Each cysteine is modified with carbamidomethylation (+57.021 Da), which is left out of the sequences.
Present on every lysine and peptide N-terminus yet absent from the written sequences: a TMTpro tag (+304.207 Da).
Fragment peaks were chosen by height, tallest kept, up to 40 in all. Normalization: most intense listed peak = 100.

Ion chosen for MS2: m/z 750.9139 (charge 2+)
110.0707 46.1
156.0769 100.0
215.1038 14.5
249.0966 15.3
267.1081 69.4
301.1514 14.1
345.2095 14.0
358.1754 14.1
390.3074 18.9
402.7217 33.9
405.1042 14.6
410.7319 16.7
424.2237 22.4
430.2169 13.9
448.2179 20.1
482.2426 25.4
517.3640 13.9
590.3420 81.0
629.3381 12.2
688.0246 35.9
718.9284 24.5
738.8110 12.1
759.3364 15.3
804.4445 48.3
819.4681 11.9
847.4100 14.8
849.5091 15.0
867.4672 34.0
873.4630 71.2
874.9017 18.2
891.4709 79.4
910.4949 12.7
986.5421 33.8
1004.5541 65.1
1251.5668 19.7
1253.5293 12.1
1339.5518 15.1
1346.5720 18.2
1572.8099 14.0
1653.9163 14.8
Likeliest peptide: GLDVDSLVIEH [0.99]
Explained intensity: 53%
Bonds covered: 5 of 10
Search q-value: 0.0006
Taxon: Homo sapiens
Cleavage: one end was not made by the enzyme
Ions assigned: 110.0707 [H immonium] | 156.0769 [y1+] | 215.1038 [internal DV] | 267.1081 [y2-H2O+] | 590.3420 [b3+] | 804.4445 [b5+] | 873.4630 [b6-H2O+] | 891.4709 [b6+] | 986.5421 [b7-H2O+] | 1004.5541 [b7+]

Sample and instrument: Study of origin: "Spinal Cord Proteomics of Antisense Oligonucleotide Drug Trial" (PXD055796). The sample comes from Homo sapiens. Urea lysis, LysC/trypsin digestion, HLB desalting, TMT labelling with a pooled internal standard per batch, high-pH reversed-phase offline fractionation, nano C18 180-min gradient, data-dependent HCD MS/MS on Orbitrap Astral. The sample: run type: fraction series; material: spinal cord tissue; extract: high-pH reversed-phase peptide fraction; fraction: 56. For digestion, trypsin was used. The fragmentation method was HCD, and the measurements were made on Orbitrap Astral.